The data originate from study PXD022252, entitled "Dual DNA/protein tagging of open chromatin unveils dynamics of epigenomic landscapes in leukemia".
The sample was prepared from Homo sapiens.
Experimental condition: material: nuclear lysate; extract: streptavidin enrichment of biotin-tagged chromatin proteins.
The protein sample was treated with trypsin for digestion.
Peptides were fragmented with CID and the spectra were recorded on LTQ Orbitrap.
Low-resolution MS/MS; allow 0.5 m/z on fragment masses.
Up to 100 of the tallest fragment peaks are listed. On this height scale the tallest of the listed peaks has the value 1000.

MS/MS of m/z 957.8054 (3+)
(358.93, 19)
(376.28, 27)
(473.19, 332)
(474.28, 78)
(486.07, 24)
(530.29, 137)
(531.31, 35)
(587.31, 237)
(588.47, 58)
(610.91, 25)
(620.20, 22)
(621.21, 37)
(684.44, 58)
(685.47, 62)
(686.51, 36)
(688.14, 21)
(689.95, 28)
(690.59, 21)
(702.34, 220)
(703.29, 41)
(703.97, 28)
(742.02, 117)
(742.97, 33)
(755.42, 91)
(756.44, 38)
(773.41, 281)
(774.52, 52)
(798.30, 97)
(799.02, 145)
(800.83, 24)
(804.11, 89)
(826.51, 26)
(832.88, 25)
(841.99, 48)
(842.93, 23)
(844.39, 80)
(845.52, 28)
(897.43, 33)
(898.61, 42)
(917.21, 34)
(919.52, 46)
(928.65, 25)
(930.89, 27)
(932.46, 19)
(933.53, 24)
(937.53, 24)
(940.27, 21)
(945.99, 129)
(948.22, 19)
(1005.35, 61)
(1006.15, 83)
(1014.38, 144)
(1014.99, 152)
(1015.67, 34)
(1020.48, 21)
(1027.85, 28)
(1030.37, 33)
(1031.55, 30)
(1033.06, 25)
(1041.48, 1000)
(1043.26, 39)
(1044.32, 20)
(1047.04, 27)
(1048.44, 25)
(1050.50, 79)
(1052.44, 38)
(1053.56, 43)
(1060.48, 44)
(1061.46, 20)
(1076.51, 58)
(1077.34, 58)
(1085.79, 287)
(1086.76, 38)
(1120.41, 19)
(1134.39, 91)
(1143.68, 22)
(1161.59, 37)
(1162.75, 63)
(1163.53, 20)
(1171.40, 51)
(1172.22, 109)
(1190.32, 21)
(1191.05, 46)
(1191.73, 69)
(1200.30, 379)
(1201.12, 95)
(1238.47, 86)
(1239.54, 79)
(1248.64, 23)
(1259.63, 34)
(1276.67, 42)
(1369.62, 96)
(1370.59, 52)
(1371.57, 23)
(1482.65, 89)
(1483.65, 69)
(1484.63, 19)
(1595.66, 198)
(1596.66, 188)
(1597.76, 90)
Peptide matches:
1. (tmt)-YDIDTNTWMLLSEDTAADGGPK(tmt)	0.99
Mods: a TMT 6/10/11-plex tag on the N-terminus and a TMT 6/10/11-plex tag on K22
Formula: C120[13C]8H197N27[15N]2O43S
Calculated monoisotopic mass: 2870.4050 Da
Precursor mass error: -3.7 ppm
Bond coverage: 15 of 21
Protein match: Muskelin (MKLN1, Q9UL63)
Species: Homo sapiens
Stretches of unproven order: Y1-I3, D4-T7, D14-T15
Peaks accounted for: y1 376.28 | y2 473.19 | y2 13C 474.28 | y3 530.29 | y3 13C 531.31 | y4 587.31 | y4 13C 588.47 | b3 621.21 | y5 702.34 | y5 13C 703.29 | b10 2+ 742.02 | y6-H2O 755.42 | y6 773.41 | y6 13C 774.52 | b11 2+ 798.30 | b12 2+ 841.99 | y7 844.39 | y7 13C 845.52 | b15 2+ 1014.38 | b16-H2O 2+ or b16-NH3 2+ 1041.48 | b7 1052.44 | y9 1060.48 | y9 13C 1061.46 | b17 2+ 1085.79 | b20 2+ 1200.30 | b8 1238.47 | b21 2+ 1248.64 | y11 1276.67 | b9 1369.62 | b9 13C 1370.59 | b10 1482.65 | b10 13C 1483.65 | b11 1595.66 | b11 13C 1596.66